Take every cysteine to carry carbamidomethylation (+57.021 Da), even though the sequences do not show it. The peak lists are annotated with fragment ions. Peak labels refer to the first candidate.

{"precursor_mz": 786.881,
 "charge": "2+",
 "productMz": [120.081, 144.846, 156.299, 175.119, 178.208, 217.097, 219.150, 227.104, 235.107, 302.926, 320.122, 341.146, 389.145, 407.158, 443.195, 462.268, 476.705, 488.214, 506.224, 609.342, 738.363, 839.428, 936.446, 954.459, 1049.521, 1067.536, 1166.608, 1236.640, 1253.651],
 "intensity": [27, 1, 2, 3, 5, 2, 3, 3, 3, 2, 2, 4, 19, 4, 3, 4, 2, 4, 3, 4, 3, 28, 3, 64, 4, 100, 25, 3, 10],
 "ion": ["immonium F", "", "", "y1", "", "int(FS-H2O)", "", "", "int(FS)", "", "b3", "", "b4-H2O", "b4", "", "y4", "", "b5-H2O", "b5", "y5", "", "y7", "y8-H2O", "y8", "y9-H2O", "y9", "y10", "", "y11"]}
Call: GDFSVIDTEFSSIR - 0.99
Elemental formula: C69H105N17O25; Calculated mass: 1571.7468 Da; Explained intensity: 91%; Neutral mass: 1571.747 Da; Specificity: one end was not made by the enzyme

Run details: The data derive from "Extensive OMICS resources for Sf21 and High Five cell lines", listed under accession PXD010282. The study covers Spodoptera frugiperda and Trichoplusia ni. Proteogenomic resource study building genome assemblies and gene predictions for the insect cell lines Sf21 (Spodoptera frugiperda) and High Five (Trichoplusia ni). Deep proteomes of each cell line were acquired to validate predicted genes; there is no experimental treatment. The sample: strain: High Five; material: cells; extract: tryptic peptides, high pH reversed-phase prefractionated; method: MaxQuant Andromeda peak list, HCD FTMS. Enzyme: trypsin. Processing: isotope clusters collapsed and converted to charge 1; other peaks left as measured.